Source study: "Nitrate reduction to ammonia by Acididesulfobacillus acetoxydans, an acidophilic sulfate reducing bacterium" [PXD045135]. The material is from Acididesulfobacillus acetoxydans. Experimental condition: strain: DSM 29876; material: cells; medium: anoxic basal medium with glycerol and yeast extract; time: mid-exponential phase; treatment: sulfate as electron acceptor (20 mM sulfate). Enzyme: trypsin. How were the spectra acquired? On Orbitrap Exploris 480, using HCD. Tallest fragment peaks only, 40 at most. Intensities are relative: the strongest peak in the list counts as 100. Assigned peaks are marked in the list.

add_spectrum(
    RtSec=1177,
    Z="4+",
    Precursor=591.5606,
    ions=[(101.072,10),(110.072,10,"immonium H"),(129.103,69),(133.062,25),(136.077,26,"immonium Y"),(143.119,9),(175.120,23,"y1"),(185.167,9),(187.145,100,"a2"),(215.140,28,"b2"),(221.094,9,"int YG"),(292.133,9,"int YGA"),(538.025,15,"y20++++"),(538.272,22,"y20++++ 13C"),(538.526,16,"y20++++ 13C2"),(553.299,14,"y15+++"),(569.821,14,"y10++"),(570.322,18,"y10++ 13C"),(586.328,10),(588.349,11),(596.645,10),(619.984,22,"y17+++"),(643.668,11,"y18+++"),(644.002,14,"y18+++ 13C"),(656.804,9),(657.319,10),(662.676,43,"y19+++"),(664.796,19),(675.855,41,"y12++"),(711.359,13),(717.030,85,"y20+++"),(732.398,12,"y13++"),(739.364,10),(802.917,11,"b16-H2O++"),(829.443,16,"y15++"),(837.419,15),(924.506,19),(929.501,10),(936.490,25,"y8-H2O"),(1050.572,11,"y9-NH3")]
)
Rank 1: TLYGAAEGHLPDAIRGSEHGRR
Estimated confidence: high, 90%
Molecular formula: C100H159N35O32; Mass error: +10.3 ppm; Intensity explained: 70%; Bonds covered: 9 of 21; Species: Acididesulfobacillus acetoxydans; Order not shown by the fragments: T1-L2, A6-E7, G8-H9, P11-D12, A13-R21